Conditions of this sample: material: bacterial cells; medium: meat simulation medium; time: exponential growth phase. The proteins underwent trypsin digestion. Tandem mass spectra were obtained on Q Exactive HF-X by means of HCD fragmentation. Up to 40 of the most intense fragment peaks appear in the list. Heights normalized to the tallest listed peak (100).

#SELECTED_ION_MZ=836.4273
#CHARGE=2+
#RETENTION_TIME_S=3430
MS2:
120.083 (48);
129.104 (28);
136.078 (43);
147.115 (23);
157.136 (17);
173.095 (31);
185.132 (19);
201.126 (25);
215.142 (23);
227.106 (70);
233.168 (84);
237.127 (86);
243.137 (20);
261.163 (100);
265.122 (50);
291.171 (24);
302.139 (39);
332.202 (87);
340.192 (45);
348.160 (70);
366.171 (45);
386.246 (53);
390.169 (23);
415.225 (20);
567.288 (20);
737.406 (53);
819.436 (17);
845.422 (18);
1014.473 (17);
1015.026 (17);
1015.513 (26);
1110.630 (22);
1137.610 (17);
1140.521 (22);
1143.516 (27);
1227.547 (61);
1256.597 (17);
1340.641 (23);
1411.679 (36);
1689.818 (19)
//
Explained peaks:
imm(F) 120.083
y1-H2O 129.104
y1 147.115
a2 233.168
b2 261.163
y3 291.171
b3 332.202
y5 567.288
b8-H2O 845.422
y10 1140.521
y11 1227.547
y12 1340.641
y13 1411.679
Candidate sequences: {"IFALSDSEELFESGK": "fairly confident, 90%"}
Chemical formula: C75H114N16O27; Monoisotopic mass: 1670.8039 Da; Precursor error: +21.6 ppm; Intensity explained: 39%; Backbone bonds with an ion: 7 of 14